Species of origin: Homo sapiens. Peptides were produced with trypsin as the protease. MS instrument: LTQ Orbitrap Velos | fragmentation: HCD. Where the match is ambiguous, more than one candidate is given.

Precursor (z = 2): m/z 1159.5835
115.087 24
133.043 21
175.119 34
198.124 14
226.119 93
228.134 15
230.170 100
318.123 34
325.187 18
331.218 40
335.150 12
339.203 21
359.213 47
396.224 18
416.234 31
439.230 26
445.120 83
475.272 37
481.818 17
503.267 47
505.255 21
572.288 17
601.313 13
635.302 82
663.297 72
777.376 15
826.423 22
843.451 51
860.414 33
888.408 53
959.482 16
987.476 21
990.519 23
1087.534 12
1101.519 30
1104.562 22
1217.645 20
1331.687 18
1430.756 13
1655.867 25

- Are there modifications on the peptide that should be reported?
  Yes. The peptide carries the following: a TMT 6/10/11-plex tag on the N-terminus, carbamidomethylation on C4 and carbamidomethylation on C17.

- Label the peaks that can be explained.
  175.119 -> y(1)+ +R, 335.150 -> y(2)+ +C[+57.0215], 505.255 -> y(4)+ +GL, 843.451 -> y(7)+ +PQL, 990.519 -> y(8)+ +F, 1104.562 -> y(9)+ +N, 1217.645 -> y(10)+ +I, 1331.687 -> y(11)+ +N, 1430.756 -> y(12)+ +V, 1655.867 -> y(14)+ +PQ, 359.213 -> b(1)+ +[+229.1629]-E, 416.234 -> b(2)+ +G, 503.267 -> b(3)+ +S, 663.297 -> b(4)+ +C[+57.0215], 888.408 -> b(6)+ +PQ, 987.476 -> b(7)+ +V, 1101.519 -> b(8)+ +N, 318.123 -> y(2)-NH3+, 601.313 -> y(5)-NH3+, 826.423 -> y(7)-NH3+, 1087.534 -> y(9)-NH3+, 331.218 -> a(1)+, 475.272 -> a(3)+, 635.302 -> a(4)+, 860.414 -> a(6)+, 959.482 -> a(7)+, 198.124 -> int(PQ-CO), 226.119 -> int(PQ), 228.134 -> int(QV), 325.187 -> int(PQV), 339.203 -> int(PQL), 396.224 -> int(PQLG), 439.230 -> int(PQVN), 133.043 -> imm. C(cam), 230.170 -> cleaved tag

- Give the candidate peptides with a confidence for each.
  [+229.1629]-EGSC[+57.0215]PQVNINFPQLGLC[+57.0215]R (very strong)